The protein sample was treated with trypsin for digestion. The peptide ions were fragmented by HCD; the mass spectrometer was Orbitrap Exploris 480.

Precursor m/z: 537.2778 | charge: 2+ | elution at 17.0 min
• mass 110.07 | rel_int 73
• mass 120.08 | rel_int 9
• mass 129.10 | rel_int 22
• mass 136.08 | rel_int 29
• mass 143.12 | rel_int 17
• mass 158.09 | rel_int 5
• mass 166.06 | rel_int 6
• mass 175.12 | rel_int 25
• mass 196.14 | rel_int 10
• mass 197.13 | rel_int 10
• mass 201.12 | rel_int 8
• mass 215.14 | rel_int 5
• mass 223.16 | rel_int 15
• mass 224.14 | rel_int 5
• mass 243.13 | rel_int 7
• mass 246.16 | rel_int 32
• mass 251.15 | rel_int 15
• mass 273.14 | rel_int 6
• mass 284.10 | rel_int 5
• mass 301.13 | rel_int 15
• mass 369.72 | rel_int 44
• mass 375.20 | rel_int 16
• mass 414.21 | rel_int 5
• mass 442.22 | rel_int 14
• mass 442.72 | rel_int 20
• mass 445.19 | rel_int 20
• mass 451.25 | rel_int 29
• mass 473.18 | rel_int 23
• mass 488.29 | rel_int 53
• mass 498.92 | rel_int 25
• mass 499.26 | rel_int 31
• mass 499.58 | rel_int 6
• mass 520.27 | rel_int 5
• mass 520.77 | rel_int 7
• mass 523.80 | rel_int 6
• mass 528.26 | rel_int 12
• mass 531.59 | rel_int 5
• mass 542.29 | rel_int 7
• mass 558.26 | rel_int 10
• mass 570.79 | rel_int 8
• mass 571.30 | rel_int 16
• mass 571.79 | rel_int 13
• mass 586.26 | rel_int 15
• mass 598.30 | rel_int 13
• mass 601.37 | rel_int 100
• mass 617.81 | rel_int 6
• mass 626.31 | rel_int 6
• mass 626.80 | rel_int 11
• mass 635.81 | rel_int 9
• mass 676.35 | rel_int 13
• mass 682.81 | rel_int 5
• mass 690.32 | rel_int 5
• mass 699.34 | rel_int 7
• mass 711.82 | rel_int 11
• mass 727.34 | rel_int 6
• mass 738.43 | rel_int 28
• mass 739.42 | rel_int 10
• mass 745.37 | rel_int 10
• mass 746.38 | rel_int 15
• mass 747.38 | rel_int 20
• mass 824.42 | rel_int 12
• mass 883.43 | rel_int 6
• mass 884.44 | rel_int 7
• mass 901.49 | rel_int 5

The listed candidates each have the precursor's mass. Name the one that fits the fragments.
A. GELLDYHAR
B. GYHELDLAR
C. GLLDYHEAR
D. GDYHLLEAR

D

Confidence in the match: 99%
Peak labels:
H immonium	110.07
Y immonium	136.08
y1-NH3	158.09
y1	175.12
internal-LE-CO	215.14
internal-HL-CO	223.16
internal-LE	243.13
y2	246.16
internal-HL	251.15
internal-YH-CO	273.14
internal-YH	301.13
y6++	369.72
y3	375.20
internal-YHL	414.21
a4	445.19
y7++	451.25
b4	473.18
y4	488.29
parent-H2O++	528.26
b5	586.26
y5	601.37
b6	699.34
y6	738.43
y7	901.49